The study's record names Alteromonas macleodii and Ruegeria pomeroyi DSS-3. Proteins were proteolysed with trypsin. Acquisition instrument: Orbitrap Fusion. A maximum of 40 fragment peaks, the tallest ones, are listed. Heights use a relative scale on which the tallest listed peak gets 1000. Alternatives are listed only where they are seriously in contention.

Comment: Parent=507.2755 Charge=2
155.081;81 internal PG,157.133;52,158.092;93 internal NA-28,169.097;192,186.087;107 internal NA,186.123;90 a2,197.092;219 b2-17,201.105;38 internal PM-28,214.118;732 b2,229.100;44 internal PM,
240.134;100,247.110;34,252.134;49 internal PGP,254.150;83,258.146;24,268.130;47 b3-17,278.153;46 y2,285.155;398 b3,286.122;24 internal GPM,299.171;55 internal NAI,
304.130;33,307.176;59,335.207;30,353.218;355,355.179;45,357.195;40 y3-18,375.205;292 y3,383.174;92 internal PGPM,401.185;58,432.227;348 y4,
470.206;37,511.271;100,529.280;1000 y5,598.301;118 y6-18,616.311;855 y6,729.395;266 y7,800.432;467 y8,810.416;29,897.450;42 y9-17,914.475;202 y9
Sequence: VNAISPGPMK (99%)
Mass error: -1.1 ppm
Share of listed intensity explained: 82%
Bonds covered: 8 of 9
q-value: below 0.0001
Protein match: Enoyl-[acyl-carrier-protein] reductase [NADH] (fabI-3, Q5LKE2)
Organism: Ruegeria pomeroyi
Neutral mass: 1012.536 Da